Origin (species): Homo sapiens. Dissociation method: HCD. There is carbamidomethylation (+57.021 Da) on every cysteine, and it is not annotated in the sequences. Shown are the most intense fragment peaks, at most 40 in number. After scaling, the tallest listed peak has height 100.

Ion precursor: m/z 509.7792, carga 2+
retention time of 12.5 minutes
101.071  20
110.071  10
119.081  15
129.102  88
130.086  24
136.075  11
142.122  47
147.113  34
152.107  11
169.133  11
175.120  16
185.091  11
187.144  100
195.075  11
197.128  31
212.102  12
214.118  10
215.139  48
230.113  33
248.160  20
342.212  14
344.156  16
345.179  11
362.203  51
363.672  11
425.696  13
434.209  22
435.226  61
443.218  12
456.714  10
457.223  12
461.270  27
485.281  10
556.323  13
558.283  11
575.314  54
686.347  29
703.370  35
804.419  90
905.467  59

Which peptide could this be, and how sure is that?
#1 ITTQNVNTK: high

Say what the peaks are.
mz,ion
187.144,a2+
804.419,y7+
129.102,y1-H2O+
905.467,y8+
575.314,y5+
362.203,y3+
215.139,b2+
703.370,y6+
147.113,y1+
230.113,internal-TQ
197.128,b2-H2O+
686.347,y6-NH3+
461.270,y4+
130.086,y1-NH3+
101.071,imm. Q
248.160,y2+
344.156,internal-TQN
212.102,internal-TQ-H2O
345.179,y3-NH3+
558.283,b5+
214.118,internal-NV

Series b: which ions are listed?
b2 and b5.

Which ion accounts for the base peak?
The m/z 187.144 peak is a2+, meaning the first 2 residues (IT), charge 1+, minus CO.